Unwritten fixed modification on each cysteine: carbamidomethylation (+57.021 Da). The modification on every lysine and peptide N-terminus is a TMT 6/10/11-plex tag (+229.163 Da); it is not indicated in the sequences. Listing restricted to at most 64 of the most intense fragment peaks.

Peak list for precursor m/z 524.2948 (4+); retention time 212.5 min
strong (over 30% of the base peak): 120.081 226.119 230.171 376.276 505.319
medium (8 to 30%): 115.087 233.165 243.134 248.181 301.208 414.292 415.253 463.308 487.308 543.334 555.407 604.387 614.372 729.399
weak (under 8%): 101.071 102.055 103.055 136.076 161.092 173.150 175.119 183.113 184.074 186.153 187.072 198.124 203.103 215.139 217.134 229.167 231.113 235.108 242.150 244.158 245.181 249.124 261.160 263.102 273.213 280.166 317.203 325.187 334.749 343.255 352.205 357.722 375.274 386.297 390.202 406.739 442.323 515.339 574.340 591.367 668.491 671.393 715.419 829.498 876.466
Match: ALEADFIEFPQVEK [almost certain, 99%]
PTMs: only the fixed ones
Intensity explained: 77%
Bonds covered: 10 of 13
Neutral mass: 2093.150 Da
Peptide ends: one end was not made by the enzyme
Residues whose order the peaks leave open: I7-F9, P10-Q11
Fragment annotation: 120.081 -> Imm-F, 376.276 -> y1, 230.171 -> tag ion, 226.119 -> int. PQ, 505.319 -> y2, 543.334 -> b3, 604.387 -> y3, 414.292 -> b2, 729.399 -> b5, 301.208 -> b1, 233.165 -> int. FI-CO, 487.308 -> y2-H2O, 243.134 -> int. LE, 614.372 -> b4, 415.253 -> y5++, 273.213 -> a1, 102.055 -> Imm-E, 406.739 -> y5-NH3++, 876.466 -> b6, 198.124 -> int. PQ-CO, 235.108 -> int. DF-CO, 244.158 -> y2-H2O++, 187.072 -> int. AD, 715.419 -> y4-NH3, 325.187 -> int. PQV, 215.139 -> int. LE-CO, 261.160 -> int. FI, 101.071 -> Imm-Q, 515.339 -> a3, 390.202 -> int. FIE, 357.722 -> y4-H2O++, 386.297 -> a2, 263.102 -> int. DF, 829.498 -> y5

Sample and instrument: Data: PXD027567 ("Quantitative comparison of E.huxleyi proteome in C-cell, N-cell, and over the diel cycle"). Source organism: Emiliania huxleyi. Proteins were proteolysed with trypsin. Fragmentation: HCD; instrument: Q Exactive HF.